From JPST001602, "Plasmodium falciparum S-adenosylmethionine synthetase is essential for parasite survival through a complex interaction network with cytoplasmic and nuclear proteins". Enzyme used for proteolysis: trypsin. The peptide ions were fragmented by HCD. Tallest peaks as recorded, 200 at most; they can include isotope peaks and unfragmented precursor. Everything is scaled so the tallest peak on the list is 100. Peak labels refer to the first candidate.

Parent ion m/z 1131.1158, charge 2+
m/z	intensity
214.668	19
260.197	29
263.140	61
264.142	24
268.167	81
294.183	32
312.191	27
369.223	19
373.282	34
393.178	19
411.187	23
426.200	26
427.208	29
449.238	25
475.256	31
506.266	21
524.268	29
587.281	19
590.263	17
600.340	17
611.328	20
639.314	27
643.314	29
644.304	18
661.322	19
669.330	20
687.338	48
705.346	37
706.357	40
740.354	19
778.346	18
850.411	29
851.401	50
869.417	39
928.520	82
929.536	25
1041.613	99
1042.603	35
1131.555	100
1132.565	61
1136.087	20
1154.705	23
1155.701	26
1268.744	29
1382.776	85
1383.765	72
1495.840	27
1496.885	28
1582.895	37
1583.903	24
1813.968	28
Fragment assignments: 1041.613 y9 | 1382.776 y12 | 928.520 y8 | 268.167 b3-H2O | 1582.895 y14 | 373.282 y3 | 260.197 y2 | 1268.744 y11 | 1495.840 y13 | 1155.701 y10 13C | 449.238 b4 | 1583.903 y14 13C | 1154.705 y10 | 661.322 b6-H2O
Peptide call: ATIYTESINNIINNNNVLLK (very strong)
Modified residues: none; Formula: C99H165N27O33; Monoisotopic mass: 2260.2063 Da; Error: +4.7 ppm; Matched intensity: 35%; Bonds covered: 10 of 19; Precursor neutral mass: 2260.217 Da; Residues the ladder does not order: A1-Y4, T5-E6, N13-V17, L19-K20